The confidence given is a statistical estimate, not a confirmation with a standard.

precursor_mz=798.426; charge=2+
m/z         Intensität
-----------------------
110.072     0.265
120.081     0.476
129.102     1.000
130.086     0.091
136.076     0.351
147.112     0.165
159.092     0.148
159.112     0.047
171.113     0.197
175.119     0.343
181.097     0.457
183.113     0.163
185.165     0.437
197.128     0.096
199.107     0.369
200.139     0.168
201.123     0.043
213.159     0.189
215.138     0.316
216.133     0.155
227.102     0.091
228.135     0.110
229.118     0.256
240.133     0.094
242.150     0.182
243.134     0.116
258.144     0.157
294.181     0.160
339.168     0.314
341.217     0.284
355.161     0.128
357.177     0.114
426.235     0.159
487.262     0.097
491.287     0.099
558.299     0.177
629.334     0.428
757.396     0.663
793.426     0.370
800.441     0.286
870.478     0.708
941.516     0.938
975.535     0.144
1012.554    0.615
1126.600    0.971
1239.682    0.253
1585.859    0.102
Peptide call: ASPTLNAALQAAASGPR (very high, 99%)
Modified residues: none | Molecular formula: C67H114N22O23 | Theoretical neutral mass: 1594.8427 Da | Bonds covered: 10 of 16 | Precursor neutral mass: 1594.837 Da | Stretches of unproven order: A1-T4, A13-P16
Fragment ions: internal PT-CO (171.113); y1 (175.119); internal PT-H2O (181.097); internal TL-H2O (197.128); internal PT (199.107); internal TL (215.138); a3 (228.135); internal LQ (242.150); b4-H2O (339.168); b4 (357.177); internal PTLN (426.235); y5 (487.262); y6 (558.299); y7 (629.334); y8 (757.396); y9 (870.478); y10 (941.516); y11 (1012.554); y12 (1126.600); y13 (1239.682)

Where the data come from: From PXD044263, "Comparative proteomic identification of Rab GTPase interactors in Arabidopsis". Species sampled: Arabidopsis thaliana. Conditions of this sample: strain: Col-0; material: roots; treatment: naphthyl acetic acid; dose: 5 µM; time: 3 days after treatment (17 days growth); medium: 0.3x Murashige and Skoog, 1% sucrose, liquid; extract: anti-GFP co-immunoprecipitation of crosslinked microsomes. The enzyme used for digestion was trypsin. The peptides were measured on Q Exactive.